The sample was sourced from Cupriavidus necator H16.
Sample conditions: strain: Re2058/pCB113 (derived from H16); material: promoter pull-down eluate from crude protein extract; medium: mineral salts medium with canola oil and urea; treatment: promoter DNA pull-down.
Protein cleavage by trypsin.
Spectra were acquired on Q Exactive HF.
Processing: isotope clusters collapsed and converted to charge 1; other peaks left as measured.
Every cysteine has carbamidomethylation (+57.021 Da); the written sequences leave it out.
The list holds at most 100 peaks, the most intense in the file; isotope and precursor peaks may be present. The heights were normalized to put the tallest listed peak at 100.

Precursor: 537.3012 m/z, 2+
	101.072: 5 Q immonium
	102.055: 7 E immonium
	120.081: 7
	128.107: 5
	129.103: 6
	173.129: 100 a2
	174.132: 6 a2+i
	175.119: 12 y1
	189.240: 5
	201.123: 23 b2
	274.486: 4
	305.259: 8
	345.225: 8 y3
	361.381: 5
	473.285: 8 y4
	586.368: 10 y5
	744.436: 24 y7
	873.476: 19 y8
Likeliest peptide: SLESAIQAVR (confidence 0.99)
Theoretical neutral mass: 1072.5877 Da
Error: +0.2 ppm
Order not fixed by the main ion series: S1-L2, S4-A5, A8-V9